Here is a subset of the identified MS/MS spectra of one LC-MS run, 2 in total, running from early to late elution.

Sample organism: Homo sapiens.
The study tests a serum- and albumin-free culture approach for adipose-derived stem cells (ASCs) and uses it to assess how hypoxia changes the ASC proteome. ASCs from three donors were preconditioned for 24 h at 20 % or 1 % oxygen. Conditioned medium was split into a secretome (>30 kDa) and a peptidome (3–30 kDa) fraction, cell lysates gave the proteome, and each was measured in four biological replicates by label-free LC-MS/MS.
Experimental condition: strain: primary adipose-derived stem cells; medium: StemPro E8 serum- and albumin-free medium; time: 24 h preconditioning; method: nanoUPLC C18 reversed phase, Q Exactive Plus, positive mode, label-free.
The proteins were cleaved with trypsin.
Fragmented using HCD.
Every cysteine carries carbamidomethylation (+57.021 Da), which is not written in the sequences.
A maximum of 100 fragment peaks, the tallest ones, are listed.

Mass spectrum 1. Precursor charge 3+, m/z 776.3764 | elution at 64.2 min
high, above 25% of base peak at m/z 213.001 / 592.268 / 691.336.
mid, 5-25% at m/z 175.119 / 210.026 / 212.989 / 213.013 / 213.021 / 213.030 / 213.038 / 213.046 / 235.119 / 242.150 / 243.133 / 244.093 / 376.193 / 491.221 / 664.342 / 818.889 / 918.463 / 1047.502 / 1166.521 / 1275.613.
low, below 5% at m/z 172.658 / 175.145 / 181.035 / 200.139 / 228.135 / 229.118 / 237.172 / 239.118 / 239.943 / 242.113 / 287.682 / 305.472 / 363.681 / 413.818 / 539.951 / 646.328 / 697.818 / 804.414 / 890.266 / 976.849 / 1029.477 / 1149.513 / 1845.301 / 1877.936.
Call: HPSAVTACNLDLENLVTDSNR at M+1 (fairly confident)
Protein's organism: Homo sapiens
Identified fragments: 175.119 y1; 200.139 NL-CO internal; 228.135 NL internal; 229.118 LD internal; 235.119 b2; 243.133 LE internal; 244.093 EN internal; 376.193 y3; 491.221 y4; 592.268 y5; 646.328 b7-H2O; 664.342 b7; 691.336 y6; 804.414 y7; 918.463 y8; 1047.502 y9; 1166.521 b11; 1275.613 y11

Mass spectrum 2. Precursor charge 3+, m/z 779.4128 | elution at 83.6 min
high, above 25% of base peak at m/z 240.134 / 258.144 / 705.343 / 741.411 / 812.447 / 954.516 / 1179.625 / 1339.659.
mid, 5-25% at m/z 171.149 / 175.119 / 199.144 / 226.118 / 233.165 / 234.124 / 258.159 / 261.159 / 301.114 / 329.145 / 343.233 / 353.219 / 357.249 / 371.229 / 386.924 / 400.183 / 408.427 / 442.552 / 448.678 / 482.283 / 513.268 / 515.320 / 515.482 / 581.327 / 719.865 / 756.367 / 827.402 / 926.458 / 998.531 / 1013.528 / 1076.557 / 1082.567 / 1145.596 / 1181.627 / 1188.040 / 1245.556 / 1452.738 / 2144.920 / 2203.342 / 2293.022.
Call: GTVLLADNVICPGAPDFLAHVR at M+1 (fairly confident)
Protein's organism: Homo sapiens
Identified fragments: 175.119 y1; 226.118 PGA internal; 233.165 FL-CO internal; 240.134 b3-H2O; 258.144 b3; 261.159 FL internal; 301.114 ADN internal; 329.145 DNV internal; 343.233 a4; 353.219 b4-H2O; 371.229 b4; 400.183 ADNV internal; 482.283 y4; 926.458 y17++; 954.516 y8; 1082.567 y10; 1179.625 y11; 1339.659 y12; 1452.738 y13